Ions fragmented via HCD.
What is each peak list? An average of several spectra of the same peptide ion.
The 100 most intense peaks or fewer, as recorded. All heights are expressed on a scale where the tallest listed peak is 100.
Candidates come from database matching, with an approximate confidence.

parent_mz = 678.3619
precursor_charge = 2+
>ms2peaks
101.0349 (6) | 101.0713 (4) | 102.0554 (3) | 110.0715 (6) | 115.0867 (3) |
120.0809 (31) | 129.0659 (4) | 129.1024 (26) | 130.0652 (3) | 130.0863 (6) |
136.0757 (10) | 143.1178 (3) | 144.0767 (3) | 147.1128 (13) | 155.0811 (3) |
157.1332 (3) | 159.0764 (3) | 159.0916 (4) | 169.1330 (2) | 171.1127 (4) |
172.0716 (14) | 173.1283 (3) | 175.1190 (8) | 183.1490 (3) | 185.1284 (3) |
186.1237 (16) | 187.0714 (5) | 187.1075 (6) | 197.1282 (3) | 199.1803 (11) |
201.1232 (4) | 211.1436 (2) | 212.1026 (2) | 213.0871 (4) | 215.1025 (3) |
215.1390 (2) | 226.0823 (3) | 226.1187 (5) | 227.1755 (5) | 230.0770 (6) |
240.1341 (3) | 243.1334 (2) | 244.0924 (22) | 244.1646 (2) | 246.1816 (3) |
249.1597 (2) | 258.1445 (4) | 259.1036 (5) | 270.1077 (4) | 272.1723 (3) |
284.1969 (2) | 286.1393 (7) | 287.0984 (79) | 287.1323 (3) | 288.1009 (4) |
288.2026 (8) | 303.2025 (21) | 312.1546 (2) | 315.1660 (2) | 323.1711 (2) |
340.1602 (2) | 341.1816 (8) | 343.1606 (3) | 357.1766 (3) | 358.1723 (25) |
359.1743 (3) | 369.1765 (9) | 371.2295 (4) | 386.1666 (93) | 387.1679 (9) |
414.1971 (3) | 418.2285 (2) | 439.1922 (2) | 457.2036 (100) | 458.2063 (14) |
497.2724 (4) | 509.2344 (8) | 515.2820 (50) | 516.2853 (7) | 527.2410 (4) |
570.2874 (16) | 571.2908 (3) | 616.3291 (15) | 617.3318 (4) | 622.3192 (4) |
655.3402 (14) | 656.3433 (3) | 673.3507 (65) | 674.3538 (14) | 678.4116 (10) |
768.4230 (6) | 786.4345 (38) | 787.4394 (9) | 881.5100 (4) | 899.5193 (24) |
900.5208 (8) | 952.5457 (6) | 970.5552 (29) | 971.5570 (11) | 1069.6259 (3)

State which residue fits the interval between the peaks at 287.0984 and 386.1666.
Spacing 99.0682 -> valine (V), residue mass 99.0684.

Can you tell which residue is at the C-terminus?
The residue is lysine (K).

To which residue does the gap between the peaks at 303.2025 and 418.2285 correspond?
The residue matching the gap of 115.0260 is aspartate (D), residue mass 115.0269.

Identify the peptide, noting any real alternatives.
(carb)-GADVALIGTPDGVK (high, 99%)

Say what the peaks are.
* 101.03 = b1
* 129.10 = y1-H2O
* 130.09 = y1-NH3
* 143.12 = internal-VA-CO
* 144.08 = a2
* 147.11 = y1
* 157.13 = internal-AL-CO
* 159.08 = internal-GT
* 171.11 = internal-VA
* 172.07 = b2
* 185.13 = internal-AL
* 187.07 = internal-AD
* 187.11 = internal-DV-CO
* 199.18 = internal-LI-CO
* 213.09 = internal-PD
* 215.10 = internal-DV
* 227.18 = internal-LI
* 246.18 = y2
* 259.10 = a3
* 270.11 = internal-PDG
* 284.20 = internal-VAL
* 286.14 = internal-ADV
* 287.10 = b3
* 288.10 = b3 iso1
* 303.20 = y3
* 357.18 = internal-ADVA
* 358.17 = a4
* 359.17 = a4 iso1
* 369.18 = internal-PDGV
* 386.17 = b4
* 387.17 = b4 iso1
* 418.23 = y4
* 439.19 = b5-H2O
* 457.20 = b5
* 458.21 = b5 iso1
* 497.27 = y5-H2O
* 515.28 = y5
* 516.29 = y5 iso1
* 570.29 = b6
* 571.29 = b6 iso1
* 616.33 = y6
* 617.33 = y6 iso1
* 655.34 = y7-H2O
* 656.34 = y7-H2O iso1
* 673.35 = y7
* 674.35 = y7 iso1
* 768.42 = y8-H2O
* 786.43 = y8
* 787.44 = y8 iso1
* 881.51 = y9-H2O
* 899.52 = y9
* 900.52 = y9 iso1
* 952.55 = y10-H2O
* 970.56 = y10
* 971.56 = y10 iso1
* 1069.63 = y11

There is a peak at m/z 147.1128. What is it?
The ion y1 accounts for m/z 147.1128: the last residue (K), charge 1+.

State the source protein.
Ribose-5-phosphate isomerase A (rpiA, P0A7Z0), residues 202 to 215.

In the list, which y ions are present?
y1, y2, y3, y4, y5, y6, y7, y8, y9, y10 and y11.

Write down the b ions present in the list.
b1, b2, b3, b4, b5 and b6.